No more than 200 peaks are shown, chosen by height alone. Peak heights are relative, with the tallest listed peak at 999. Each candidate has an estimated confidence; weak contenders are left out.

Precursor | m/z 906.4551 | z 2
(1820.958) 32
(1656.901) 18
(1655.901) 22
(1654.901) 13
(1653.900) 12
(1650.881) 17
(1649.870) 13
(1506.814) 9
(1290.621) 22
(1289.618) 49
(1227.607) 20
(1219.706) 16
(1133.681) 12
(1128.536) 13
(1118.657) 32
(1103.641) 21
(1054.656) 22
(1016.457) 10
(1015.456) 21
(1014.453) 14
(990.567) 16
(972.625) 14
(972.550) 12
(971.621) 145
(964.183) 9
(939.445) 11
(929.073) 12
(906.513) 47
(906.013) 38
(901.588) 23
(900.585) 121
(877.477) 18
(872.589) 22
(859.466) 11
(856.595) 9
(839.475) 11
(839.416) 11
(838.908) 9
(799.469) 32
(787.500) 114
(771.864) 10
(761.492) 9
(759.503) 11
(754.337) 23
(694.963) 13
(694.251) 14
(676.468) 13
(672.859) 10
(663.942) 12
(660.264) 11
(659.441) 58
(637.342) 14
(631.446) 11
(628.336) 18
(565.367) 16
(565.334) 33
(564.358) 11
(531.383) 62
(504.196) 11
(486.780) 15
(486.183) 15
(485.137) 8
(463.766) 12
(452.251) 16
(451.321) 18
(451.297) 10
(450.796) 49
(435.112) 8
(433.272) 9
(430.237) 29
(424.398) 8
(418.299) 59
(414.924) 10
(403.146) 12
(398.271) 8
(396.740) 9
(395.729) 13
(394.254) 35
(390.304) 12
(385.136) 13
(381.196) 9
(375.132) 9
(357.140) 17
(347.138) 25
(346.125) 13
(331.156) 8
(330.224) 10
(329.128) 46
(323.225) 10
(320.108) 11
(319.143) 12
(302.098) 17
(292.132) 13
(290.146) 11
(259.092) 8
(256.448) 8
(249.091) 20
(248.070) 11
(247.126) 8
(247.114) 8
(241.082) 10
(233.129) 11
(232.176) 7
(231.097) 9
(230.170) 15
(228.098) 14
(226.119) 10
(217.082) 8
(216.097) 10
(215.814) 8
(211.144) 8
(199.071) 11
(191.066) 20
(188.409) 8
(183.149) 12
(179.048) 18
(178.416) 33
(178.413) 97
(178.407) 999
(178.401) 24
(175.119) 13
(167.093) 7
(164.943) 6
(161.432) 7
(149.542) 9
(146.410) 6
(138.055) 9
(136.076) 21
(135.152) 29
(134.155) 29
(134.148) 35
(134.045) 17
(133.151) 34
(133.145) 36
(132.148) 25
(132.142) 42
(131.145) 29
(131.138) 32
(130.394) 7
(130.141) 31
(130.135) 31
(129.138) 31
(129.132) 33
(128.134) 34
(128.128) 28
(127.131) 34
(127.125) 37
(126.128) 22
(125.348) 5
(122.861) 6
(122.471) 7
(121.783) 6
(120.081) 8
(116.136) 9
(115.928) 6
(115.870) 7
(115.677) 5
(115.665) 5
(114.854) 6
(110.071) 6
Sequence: (tmtpro)-LLQQLAM(ox)TGSEEGD
Confidence: very strong, 99%
Next best: -
Mods: a TMTpro tag on the N-terminus and oxidation on M7 | Calculated mass: 1810.8943 Da | Precursor mass error: +0.7 ppm | Matched intensity: 33% | Bond coverage: 10 of 13 | Source protein: GTPase-activating protein and VPS9 domain-containing protein 1 (GAPVD1, Q14C86) | Taxon: Homo sapiens | Measured neutral mass: 1810.896 Da | Specificity: one end was not made by the enzyme | Stretches of unproven order: G9-E11, G13-D14
Annotated peaks: reporter ion (126.128), reporter ion (127.125), reporter ion (127.131), reporter ion (128.128), reporter ion (128.134), reporter ion (129.132), reporter ion (129.138), reporter ion (130.135), reporter ion (130.141), reporter ion (131.138), reporter ion (131.145), reporter ion (132.142), reporter ion (132.148), reporter ion (133.145), reporter ion (133.151), reporter ion (134.148), reporter ion (134.155), reporter ion (135.152), y2 (191.066), y3-H2O (302.098), y3 (320.108), internal SEE (346.125), a1 (390.304), internal GSEE (403.146), b1 (418.299), b2 (531.383), a3 (631.446), b3 (659.441), y7 (694.251), a4 (759.503), b4 (787.500), a5 (872.589), b5 (900.585), b5 iso1 (901.588), b6 (971.621), b6 iso1 (972.625), b7-CH4SO (1054.656), b7 (1118.657), b8 (1219.706)

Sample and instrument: This one is from Homo sapiens. For digestion, trypsin was used. Acquisition: HCD on Orbitrap Fusion Lumos.